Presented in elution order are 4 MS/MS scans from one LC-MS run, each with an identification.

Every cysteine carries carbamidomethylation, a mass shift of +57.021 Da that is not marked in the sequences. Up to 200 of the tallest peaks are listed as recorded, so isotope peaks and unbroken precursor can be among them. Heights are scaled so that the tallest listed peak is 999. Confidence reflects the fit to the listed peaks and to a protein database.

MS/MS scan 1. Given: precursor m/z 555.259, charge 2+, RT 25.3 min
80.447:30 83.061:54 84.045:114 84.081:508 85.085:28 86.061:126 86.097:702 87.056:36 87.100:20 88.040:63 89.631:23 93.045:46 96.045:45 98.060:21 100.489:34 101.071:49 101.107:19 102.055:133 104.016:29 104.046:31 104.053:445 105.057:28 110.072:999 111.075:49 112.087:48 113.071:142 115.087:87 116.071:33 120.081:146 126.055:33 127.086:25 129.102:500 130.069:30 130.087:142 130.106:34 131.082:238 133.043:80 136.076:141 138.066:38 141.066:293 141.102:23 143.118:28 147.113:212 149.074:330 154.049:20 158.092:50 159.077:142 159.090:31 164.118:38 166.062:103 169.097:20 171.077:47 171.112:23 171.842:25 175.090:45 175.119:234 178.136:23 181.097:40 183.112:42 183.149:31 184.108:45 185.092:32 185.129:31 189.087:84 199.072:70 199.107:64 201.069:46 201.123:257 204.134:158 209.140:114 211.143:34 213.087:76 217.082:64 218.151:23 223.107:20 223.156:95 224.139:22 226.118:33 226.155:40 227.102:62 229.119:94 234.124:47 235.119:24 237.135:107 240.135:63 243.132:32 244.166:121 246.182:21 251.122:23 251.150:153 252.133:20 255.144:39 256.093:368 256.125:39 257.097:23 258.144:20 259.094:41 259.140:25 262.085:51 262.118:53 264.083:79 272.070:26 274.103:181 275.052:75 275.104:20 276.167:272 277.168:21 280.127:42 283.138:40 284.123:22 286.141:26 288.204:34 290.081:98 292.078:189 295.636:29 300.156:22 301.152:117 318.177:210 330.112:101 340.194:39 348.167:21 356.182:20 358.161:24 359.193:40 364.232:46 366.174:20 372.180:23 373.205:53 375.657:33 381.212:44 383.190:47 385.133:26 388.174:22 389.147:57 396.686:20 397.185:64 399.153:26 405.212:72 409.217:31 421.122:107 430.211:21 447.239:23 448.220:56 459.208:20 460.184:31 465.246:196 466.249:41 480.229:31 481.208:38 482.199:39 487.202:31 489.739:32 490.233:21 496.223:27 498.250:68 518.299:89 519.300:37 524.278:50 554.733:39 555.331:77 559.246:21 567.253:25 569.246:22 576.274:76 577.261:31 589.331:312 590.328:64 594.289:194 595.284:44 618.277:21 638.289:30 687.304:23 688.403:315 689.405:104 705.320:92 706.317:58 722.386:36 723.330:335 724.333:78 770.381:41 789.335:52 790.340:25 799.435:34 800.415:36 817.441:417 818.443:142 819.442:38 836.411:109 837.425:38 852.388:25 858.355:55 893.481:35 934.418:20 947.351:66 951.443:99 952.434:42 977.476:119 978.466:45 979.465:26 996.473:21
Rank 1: GTDLEEFNGK
Confidence in the match: high
Assigned peaks: immonium E-H2O = 84.045; immonium K-NH3 = 84.081; immonium K-NH3 13C = 85.085; immonium L/I = 86.097; immonium N = 87.056; immonium L/I 13C = 87.100; immonium D = 88.040; immonium K = 101.107; immonium E = 102.055; immonium F = 120.081; y1-H2O = 129.102; y1-NH3 = 130.087; y1-H2O 13C = 130.106; a2 = 131.082; b2-H2O = 141.066; y1 = 147.113; b2 = 159.077; y2 = 204.134; b3-H2O = 256.093; b3-H2O 13C = 257.097; b3 = 274.103; b3 13C = 275.104; y3-NH3 = 301.152; y3 = 318.177; internal-DLE = 358.161; internal-LEE = 372.180; y4-H2O = 447.239; y4-NH3 = 448.220; internal-TDLE = 459.208; y4 = 465.246; y4 13C = 466.249; internal-DLEE = 487.202; y5-H2O = 576.274; y5-NH3 = 577.261; y5 = 594.289; y6-H2O = 705.320; y6-H2O 13C = 706.317; y6 = 723.330; y6 13C = 724.333; y7 = 836.411; y8-NH3 = 934.418; y8 = 951.443

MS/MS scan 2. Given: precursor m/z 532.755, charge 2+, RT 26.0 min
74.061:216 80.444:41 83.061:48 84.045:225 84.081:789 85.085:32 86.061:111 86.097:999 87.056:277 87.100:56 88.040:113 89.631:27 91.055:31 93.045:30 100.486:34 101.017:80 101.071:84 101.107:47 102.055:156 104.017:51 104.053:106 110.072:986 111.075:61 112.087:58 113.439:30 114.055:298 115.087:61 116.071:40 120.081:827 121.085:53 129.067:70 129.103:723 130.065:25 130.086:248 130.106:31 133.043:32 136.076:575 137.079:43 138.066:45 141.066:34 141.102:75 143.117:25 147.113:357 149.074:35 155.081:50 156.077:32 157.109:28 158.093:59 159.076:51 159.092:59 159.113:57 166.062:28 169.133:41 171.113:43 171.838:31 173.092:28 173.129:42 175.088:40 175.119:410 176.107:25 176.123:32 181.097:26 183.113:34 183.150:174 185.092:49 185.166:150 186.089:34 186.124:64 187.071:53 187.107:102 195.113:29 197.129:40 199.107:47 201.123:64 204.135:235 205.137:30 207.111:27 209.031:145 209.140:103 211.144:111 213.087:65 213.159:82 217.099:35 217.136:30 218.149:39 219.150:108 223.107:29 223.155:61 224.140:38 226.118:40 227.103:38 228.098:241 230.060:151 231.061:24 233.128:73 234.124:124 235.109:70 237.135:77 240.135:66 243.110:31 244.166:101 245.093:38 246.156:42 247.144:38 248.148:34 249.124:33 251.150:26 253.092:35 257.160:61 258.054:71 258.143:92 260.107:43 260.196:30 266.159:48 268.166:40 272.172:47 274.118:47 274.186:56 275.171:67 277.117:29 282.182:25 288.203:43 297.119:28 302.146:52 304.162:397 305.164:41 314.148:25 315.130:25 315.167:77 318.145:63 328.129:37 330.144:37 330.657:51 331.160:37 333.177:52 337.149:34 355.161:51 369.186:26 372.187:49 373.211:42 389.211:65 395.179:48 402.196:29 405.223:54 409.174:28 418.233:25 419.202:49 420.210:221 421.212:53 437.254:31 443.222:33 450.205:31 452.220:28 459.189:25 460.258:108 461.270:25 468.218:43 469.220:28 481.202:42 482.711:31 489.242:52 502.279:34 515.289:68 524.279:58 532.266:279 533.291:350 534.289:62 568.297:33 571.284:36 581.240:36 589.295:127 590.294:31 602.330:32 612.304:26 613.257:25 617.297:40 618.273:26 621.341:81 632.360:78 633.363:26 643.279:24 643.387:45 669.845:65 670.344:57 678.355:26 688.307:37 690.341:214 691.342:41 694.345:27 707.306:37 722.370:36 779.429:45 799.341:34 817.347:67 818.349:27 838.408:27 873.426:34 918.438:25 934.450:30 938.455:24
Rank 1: (ac)-ANFTEANQK
Confidence in the match: high
Assigned peaks: immonium T = 74.061; immonium E-H2O = 84.045; immonium K-NH3 = 84.081; immonium K-NH3 13C = 85.085; a1 = 86.061; immonium N = 87.056; immonium Q = 101.071; immonium K = 101.107; immonium E = 102.055; b1 = 114.055; immonium F = 120.081; immonium F 13C = 121.085; y1-H2O = 129.103; y1-NH3 = 130.086; y1-H2O 13C = 130.106; y1 = 147.113; b2 = 228.098; y2-H2O = 257.160; y2-NH3 = 258.143; y2 = 275.171; internal-EAN-H2O = 297.119; internal-ANQ = 314.148; internal-EAN = 315.130; y3-NH3 = 372.187; y3 = 389.211; y4-NH3 = 443.222; b4-NH3 = 459.189; y4 = 460.258; y5-H2O = 571.284; y5 = 589.295; y5 13C = 590.294; y6 = 690.341; y6 13C = 691.342

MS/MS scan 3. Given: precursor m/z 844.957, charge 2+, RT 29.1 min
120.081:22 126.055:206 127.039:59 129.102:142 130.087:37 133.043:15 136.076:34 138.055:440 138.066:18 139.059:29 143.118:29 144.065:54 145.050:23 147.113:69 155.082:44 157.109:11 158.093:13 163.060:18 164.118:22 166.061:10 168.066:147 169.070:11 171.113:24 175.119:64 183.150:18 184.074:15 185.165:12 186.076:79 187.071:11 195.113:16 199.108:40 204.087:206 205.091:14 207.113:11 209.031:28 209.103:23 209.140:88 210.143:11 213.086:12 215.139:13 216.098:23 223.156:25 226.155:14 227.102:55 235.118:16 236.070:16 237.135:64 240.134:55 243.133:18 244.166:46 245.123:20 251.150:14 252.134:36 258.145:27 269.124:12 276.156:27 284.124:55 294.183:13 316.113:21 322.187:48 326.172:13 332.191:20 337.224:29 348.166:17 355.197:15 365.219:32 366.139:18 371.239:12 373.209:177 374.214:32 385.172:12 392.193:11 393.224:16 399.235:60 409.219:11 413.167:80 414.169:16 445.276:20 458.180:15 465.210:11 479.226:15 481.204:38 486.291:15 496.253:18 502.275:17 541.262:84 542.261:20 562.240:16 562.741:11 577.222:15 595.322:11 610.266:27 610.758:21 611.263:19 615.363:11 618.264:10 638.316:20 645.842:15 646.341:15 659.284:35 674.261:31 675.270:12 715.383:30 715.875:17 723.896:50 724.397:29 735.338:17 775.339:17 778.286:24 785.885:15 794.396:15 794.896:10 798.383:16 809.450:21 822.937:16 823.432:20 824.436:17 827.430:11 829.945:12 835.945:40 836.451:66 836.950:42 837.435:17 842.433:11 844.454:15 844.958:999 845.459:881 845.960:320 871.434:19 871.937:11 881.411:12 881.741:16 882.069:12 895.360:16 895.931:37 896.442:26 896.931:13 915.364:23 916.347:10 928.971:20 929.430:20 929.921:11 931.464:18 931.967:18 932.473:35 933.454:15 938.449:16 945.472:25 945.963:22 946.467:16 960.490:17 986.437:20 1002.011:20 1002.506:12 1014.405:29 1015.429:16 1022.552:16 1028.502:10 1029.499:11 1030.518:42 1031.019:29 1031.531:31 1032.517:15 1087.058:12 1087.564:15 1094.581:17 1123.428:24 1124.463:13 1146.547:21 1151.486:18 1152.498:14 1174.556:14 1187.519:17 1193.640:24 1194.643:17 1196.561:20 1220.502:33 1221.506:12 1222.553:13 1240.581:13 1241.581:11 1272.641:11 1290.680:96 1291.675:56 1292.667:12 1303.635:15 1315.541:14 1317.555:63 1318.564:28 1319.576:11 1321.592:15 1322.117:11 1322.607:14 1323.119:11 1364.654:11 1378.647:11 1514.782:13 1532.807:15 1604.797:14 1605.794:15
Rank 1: IERPGNNVTLVSFSR
Confidence in the match: fairly high
Assigned peaks: immonium F = 120.081; y1-H2O = 157.109; y1-NH3 = 158.093; y1 = 175.119; a2 = 215.139; b2 = 243.133; y2-NH3 = 245.123; a3 = 371.239; y3-NH3 = 392.193; b3 = 399.235; y3 = 409.219; y4-NH3 = 479.226; y4 = 496.253; y5 = 595.322; y12++ = 645.842; y12++ 13C = 646.341; y13-NH3++ = 715.383; y13++ = 723.896; y13++ 13C = 724.397; y7 = 809.450; p-H2O++ = 835.945; p-NH3++ = 836.451; p-NH3++ 13C = 836.950; p++ = 844.958; p++ 13C = 845.459; p++ 13C2 = 845.960; y9 = 1022.552; b10 = 1094.581; b11 = 1193.640; b11 13C = 1194.643; y12 = 1290.680; y12 13C = 1291.675; b14 = 1514.782
Apparently also in the isolation window: HVEDHCHVHPDADGYRPPVATPPGIHIPEK (4+, m/z 845.16): y1 = 147.113; b2 = 237.135; y2 = 276.156; y3 = 373.209; b4 = 481.204; y4 = 486.291; b5 = 618.264; b9 = 1151.486

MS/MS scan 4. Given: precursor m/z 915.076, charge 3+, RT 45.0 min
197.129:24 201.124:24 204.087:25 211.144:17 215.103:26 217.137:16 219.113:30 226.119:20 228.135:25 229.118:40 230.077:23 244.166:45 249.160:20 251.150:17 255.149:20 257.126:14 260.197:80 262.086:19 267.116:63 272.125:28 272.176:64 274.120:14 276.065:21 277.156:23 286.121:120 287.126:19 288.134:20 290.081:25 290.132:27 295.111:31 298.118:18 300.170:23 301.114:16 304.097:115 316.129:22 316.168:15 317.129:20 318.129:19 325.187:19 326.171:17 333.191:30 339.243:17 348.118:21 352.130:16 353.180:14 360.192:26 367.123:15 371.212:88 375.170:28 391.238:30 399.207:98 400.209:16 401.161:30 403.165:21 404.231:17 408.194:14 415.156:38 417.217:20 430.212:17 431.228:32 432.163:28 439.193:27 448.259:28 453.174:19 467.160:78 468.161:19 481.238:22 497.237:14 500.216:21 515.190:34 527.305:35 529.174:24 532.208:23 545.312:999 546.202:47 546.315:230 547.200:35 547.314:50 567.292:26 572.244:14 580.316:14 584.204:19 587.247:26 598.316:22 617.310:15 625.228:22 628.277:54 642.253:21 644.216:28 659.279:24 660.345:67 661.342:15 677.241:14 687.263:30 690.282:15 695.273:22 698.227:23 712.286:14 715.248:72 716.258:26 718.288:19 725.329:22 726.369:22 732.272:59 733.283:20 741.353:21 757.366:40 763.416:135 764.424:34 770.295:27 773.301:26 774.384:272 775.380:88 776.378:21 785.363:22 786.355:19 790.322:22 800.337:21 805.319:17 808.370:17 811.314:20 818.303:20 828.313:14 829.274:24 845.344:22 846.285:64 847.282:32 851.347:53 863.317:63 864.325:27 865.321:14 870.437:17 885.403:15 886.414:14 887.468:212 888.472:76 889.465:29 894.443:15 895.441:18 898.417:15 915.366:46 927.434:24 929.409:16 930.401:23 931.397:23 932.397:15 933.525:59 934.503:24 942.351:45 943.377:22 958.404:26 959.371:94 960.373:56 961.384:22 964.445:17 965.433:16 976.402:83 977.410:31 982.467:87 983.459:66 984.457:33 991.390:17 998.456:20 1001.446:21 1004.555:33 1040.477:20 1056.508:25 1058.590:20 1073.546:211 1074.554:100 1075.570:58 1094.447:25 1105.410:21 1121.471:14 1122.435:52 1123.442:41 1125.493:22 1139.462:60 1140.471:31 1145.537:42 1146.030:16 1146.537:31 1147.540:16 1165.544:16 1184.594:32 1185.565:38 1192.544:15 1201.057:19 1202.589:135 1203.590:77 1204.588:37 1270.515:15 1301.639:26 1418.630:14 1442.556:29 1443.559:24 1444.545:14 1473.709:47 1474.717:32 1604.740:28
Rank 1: WMNDNAMLYMGDVEWINDPGMIK
Confidence in the match: high
Assigned peaks: internal-VE-CO = 201.124; internal-DV = 215.103; internal-IN = 228.135; internal-VE = 229.118; internal-ND = 230.077; internal-LY-CO = 249.160; y2 = 260.197; internal-YM-CO = 267.116; internal-GDV = 272.125; internal-WI-CO = 272.176; internal-LY = 277.156; internal-PGM = 286.121; internal-PGM 13C = 287.126; internal-EW-CO = 288.134; a2 = 290.132; internal-YM = 295.111; internal-EW-H2O = 298.118; internal-WI = 300.170; internal-DNA = 301.114; internal-MGD = 304.097; internal-EW = 316.129; internal-AML = 316.168; internal-NAM = 317.129; internal-YMG = 352.130; y3 = 391.238; internal-PGMI = 399.207; internal-PGMI 13C = 400.209; internal-MGDV = 403.165; internal-MLY = 408.194; internal-NDNA = 415.156; internal-NAML = 430.212; y4-NH3 = 431.228; y4 = 448.259; internal-YMGD = 467.160; internal-YMGD 13C = 468.161; y5 = 545.312; y5 13C = 546.315; y5 13C2 = 547.314; b5-NH3 = 644.216; y6 = 660.345; y6 13C = 661.342; b6-NH3 = 715.248; b6-NH3 13C = 716.258; b6 = 732.272; y7 = 774.384; y7 13C = 775.380; y7 13C2 = 776.378; b7-NH3 = 846.285; b7-NH3 13C = 847.282; b7 = 863.317; b7 13C = 864.325; b7 13C2 = 865.321; y8-NH3 = 870.437; y8 = 887.468; y8 13C = 888.472; b8-NH3 = 959.371; b8-NH3 13C = 960.373; b8-NH3 13C2 = 961.384; b8 = 976.402; b8 13C = 977.410; y9-NH3 = 1056.508; y9 = 1073.546; y9 13C = 1074.554; b9-NH3 = 1122.435; b9-NH3 13C = 1123.442; b9 = 1139.462; b9 13C = 1140.471; y10-NH3 = 1185.565; y10 = 1202.589; y10 13C = 1203.590; y10 13C2 = 1204.588; b10 = 1270.515; b12 = 1442.556; b12 13C = 1443.559; y13 = 1473.709; y13 13C = 1474.717; y14 = 1604.740

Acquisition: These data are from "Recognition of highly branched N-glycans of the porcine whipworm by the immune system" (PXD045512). The sample is from Trichuris suis. The proteins were cleaved with trypsin. Data acquired on Q Exactive.